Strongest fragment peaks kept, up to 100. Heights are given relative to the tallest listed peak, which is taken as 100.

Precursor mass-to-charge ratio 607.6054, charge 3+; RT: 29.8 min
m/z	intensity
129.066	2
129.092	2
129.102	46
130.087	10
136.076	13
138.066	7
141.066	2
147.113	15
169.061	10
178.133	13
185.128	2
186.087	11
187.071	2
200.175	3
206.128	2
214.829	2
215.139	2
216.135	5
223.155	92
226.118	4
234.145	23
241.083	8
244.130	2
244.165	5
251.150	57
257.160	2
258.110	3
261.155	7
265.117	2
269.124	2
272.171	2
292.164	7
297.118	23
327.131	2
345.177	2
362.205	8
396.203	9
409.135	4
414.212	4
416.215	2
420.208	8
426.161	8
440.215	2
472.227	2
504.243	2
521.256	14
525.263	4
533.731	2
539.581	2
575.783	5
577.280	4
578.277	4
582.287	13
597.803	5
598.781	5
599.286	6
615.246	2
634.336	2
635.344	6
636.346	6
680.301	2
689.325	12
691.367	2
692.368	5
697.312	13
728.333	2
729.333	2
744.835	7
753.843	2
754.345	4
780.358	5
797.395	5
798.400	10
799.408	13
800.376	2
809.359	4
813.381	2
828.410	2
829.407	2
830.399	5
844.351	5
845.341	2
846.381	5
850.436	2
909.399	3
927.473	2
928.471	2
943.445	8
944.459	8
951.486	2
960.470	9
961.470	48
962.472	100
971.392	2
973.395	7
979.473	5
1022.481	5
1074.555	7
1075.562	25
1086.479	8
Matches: {"EGQEYKIEM(ox)DGYTNK": "99%"}
Modified residues: oxidation on M9
Formula: C77H117N19O30S
Theoretical neutral mass: 1819.7934 Da
Bonds covered: 13 of 14
Measured neutral mass: 1819.794 Da
Interpreted peaks: 129.102 -> y1-H2O; 297.118 -> b3-H2O; 147.113 -> y1; 582.287 -> y5; 697.312 -> y6; 136.076 -> imm Y; 689.325 -> y11++; 130.087 -> y1-NH3; 169.061 -> b2-H2O; 426.161 -> b4-H2O; 362.205 -> y3; 1086.479 -> y9; 973.395 -> y8; 261.155 -> y2; 744.835 -> y12-H2O++; 599.286 -> y10-H2O++ 13C; 844.351 -> y7; 598.781 -> y10-H2O++; 830.399 -> b7-H2O; 1022.481 -> y9-CH4SO; 846.381 -> y14++; 809.359 -> y13-NH3++; 525.263 -> y4; 909.399 -> y8-CH4SO; 244.130 -> y2-NH3; 345.177 -> y3-NH3; 187.071 -> b2; 753.843 -> y12++

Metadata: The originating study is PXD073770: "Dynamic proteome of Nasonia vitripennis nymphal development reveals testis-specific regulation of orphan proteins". Derived from Nasonia vitripennis. The peptides come from proteins digested with trypsin. MS/MS acquired on Q Exactive HF.